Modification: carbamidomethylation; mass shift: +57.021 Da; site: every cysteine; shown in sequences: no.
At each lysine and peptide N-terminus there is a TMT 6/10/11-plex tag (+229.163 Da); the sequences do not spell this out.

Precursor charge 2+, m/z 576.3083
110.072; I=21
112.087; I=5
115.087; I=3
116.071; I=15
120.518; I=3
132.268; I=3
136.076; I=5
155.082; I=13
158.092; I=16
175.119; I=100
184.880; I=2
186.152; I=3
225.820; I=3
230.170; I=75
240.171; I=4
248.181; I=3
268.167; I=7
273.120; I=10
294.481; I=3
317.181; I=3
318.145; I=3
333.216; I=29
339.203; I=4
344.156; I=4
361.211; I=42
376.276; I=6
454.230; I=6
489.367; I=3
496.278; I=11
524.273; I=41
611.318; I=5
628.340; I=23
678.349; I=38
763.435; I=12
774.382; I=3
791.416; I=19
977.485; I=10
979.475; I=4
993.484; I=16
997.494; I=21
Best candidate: MYPGIADR (prob. 95%)
PTMs: only the fixed ones | Backbone bonds with an ion: 4 of 7 | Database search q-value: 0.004 | Observed mass: 1150.602 Da | Order taken from the database: P3-G4, I5-D7
Marked peaks:
175.12  y1
230.17  intact tag
361.21  b1
524.27  b2
678.35  b4
333.22  a1
628.34  y6
158.09  y1-NH3
155.08  internal PG
496.28  a2
977.49  b7
273.12  y2-NH3
268.17  internal PGI
454.23  internal PGIAD
611.32  y6-NH3
136.08  immonium Y
112.09  immonium R-NH3
339.20  internal PGIA
344.16  y3-NH3
774.38  y7-NH3
318.15  internal YPG

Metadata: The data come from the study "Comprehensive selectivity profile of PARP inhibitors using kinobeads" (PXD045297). Origin (species): Homo sapiens. Sample conditions: material: lysate mix of HEK293, K-562, HepG2 cells and placenta; method: kinobeads pull-down, TMT labelled. Enzymatic digestion was performed using trypsin.